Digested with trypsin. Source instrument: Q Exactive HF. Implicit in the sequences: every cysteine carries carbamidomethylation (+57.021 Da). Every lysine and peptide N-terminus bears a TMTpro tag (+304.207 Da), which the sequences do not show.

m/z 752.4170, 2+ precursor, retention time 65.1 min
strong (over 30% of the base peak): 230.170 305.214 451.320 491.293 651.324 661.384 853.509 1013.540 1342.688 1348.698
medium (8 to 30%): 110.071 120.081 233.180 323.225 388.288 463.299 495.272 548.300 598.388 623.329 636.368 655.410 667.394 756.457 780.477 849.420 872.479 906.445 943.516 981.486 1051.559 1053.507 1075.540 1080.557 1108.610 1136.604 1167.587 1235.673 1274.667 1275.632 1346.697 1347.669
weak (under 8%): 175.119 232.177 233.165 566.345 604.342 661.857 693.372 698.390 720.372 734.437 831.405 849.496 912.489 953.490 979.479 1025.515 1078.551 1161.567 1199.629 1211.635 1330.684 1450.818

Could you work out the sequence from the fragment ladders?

Neutral mass 1502.819 Da (precursor m/z 752.4170, 2+).

y-ion series, C-terminus onward, starting at 19.018 (water plus a proton):
y1 451.320: +432.302 = K(+304.21)
y2 598.388: +147.068 = F
y3 655.410: +57.022 = G
y4 756.457: +101.047 = T
y5 853.509: +97.052 = P
y6 1013.540: +160.031 = C(+57.02)
Interval from the last y ion to the full peptide (MH+): 490.29 = W with the terminal +304.21

b ladder, read from the N-terminal end, beginning with a proton (1.007):
b1 491.293: +490.286 = W with the terminal +304.21
b2 651.324: +160.031 = C(+57.02)
b4 849.420: +198.096 = tentatively P + T, order unknown
b5 906.445: +57.025 = G
b6 1053.507: +147.062 = F
Whole peptide (MH+, less water) minus the last b ion: 432.31 = K(+304.21)

The assignment is WCPTGFK, and calculation gives its mass as 1502.820 Da.

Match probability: 99%
Fragment annotation: 120.081 F immonium, 305.214 cleaved tag, 451.320 y1, 463.299 a1, 491.293 b1, 598.388 y2, 623.329 a2, 651.324 b2, 655.410 y3, 756.457 y4, 849.420 b4, 853.509 y5, 906.445 b5, 1013.540 y6, 1025.515 a6, 1053.507 b6